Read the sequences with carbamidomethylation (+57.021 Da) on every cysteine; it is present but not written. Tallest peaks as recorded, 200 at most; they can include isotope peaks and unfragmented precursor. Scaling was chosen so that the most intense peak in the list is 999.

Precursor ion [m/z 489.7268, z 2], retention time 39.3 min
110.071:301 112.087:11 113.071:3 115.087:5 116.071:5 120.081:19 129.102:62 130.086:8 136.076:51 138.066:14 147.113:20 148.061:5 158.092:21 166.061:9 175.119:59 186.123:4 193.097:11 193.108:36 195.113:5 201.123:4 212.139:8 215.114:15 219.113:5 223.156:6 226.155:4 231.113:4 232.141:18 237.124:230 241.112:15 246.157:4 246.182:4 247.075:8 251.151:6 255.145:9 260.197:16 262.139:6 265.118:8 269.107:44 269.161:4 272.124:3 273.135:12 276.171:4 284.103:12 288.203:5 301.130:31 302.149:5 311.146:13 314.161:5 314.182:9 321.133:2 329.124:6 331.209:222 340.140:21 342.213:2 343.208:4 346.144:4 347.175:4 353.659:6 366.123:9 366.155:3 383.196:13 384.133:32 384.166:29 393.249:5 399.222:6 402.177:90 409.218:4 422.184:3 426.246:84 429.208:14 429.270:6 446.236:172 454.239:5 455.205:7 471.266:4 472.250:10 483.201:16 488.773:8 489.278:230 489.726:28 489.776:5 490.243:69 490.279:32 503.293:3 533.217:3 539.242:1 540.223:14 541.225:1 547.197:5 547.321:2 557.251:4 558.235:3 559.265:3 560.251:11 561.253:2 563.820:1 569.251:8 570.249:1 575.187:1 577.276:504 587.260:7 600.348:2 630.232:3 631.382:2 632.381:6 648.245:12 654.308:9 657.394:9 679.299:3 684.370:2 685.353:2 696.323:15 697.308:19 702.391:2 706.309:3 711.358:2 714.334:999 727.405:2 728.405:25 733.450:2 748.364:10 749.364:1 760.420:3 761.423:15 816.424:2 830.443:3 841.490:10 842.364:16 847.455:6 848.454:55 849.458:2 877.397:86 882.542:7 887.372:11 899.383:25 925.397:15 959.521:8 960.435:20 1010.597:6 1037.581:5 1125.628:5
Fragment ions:
175.119,y1 +R
232.141,y2 +G
331.209,y3 +V
446.236,y4 +D
577.276,y5 +M
714.334,y6 +H
877.397,y7 +Y
265.118,b2 +TY
402.177,b3 +H
533.217,b4 +M
648.245,b5 +D
158.092,y1-NH3
215.114,y2-NH3
314.182,y3-NH3
429.208,y4-NH3
559.265,y5-H2O
560.251,y5-NH3
696.323,y6-H2O
697.308,y6-NH3
384.166,b3-H2O
630.232,b5-H2O
237.124,a2
489.726,prec²⁺
241.112,int(HM-CO)
247.075,int(MD)
269.107,int(HM)
272.124,int(DVG)
273.135,int(YH-CO)
301.130,int(YH)
346.144,int(MDV)
384.133,int(HMD)
483.201,int(HMDV)
547.197,int(YHMD)
110.071,imm. H
112.087,imm. R-NH3
136.076,imm. Y
561.253,y5-NH3+i
Candidate peptides: {"TYHMDVGR": "firm, 99%"}
Elemental formula: C41H63N13O13S; Calculated monoisotopic mass: 977.4389 Da; Mass error: +0.2 ppm; Bonds covered: 7 of 7; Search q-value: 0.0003; Observed mass: 977.439 Da; Order not shown by the fragments: none

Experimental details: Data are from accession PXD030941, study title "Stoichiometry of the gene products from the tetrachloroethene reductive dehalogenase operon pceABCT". Protease used: trypsin. Run on Orbitrap Exploris 480.